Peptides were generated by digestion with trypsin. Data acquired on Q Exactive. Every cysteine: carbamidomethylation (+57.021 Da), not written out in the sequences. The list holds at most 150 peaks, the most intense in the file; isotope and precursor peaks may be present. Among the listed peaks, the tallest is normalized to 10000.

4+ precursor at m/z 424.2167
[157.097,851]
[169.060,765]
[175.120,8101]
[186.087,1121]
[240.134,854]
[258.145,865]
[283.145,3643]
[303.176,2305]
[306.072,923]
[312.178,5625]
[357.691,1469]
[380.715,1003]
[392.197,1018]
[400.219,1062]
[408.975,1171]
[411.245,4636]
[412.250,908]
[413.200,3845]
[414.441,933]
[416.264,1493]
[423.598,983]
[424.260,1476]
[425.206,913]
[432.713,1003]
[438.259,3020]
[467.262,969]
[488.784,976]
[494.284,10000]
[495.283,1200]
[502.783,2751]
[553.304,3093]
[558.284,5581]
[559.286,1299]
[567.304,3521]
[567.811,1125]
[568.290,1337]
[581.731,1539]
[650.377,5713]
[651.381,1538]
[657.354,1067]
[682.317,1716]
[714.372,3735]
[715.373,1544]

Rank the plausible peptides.
FYKENLGQGVM(ox)VHR [confident, 99%]

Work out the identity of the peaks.
GV internal = 157.10; y1+ = 175.12; GQ internal = 186.09; KE-H2O internal = 240.13; KE internal = 258.15; a2+ = 283.15; y2+ = 312.18; y6++ = 357.69; y3+ = 411.25; y3+ M+1 = 412.25; y7-NH3++ = 413.20; y4-CH4SO+ = 494.28; y4-CH4SO+ M+1 = 495.28; y4+ = 558.28; y4+ M+1 = 559.29; y6-CH4SO+ = 650.38; y6-CH4SO+ M+1 = 651.38; y5+ = 657.35; b5+ = 682.32; y6+ = 714.37; y6+ M+1 = 715.37